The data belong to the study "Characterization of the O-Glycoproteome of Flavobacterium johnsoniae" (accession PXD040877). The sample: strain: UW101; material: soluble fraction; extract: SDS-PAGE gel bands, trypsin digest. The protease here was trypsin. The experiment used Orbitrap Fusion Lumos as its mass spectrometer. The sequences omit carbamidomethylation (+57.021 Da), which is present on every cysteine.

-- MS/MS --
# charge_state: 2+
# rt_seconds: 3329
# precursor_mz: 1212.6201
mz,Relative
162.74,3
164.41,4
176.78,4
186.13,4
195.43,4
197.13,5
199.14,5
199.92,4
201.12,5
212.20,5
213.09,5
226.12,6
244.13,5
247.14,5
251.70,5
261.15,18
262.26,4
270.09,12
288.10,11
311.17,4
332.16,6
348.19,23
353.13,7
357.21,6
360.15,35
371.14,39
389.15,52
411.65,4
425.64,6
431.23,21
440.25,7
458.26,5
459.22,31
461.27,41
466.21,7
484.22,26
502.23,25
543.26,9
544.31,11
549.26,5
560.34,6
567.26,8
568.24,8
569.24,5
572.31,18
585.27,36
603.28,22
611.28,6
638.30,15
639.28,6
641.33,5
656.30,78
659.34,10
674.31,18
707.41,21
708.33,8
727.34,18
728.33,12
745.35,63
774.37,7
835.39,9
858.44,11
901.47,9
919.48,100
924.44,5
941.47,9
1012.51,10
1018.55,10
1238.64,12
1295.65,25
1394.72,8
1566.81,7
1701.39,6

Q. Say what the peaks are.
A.
y(2) +NK: 261.15
y(3) +S: 348.19
y(4) +L: 461.27
y(5) +V: 560.34
y(6) +F: 707.41
y(8) +PD: 919.48
y(9) +V: 1018.55
y(11) +GY: 1238.64
y(12) +G: 1295.65
y(13) +V: 1394.72
y(15) +TA: 1566.81
b(2) +(ac)-MN: 288.10
b(3) +T: 389.15
b(4) +I: 502.23
b(5) +T: 603.28
b(6) +A: 674.31
b(7) +A: 745.35
b(8) +I: 858.44
y(2)-NH3: 244.13
y(8)-H2O: 901.47
b(2)-H2O: 270.09
b(3)-H2O: 371.14
b(4)-H2O: 484.22
b(5)-H2O: 585.27
b(6)-H2O: 656.30
b(7)-H2O: 727.34
b(7)-NH3: 728.33
b(9)-H2O: 941.47
b(10)-H2O: 1012.51
internal VP: 197.13
internal LS: 201.12
internal PD: 213.09
internal FV: 247.14
internal ITAA: 357.21
internal PDF: 360.15
internal VPDF: 459.22
internal PDFVL: 572.31
internal PDFVLS: 659.34

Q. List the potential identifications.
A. (ac)-MNTITAAITAVGGYVPDFVLSNK [99%]

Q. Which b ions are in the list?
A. b2, b3, b4, b5, b6, b7 and b8.

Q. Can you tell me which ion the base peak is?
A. The peak at m/z 919.48 is the ion y(8), which here means the last 8 residues (PDFVLSNK), charge 1+.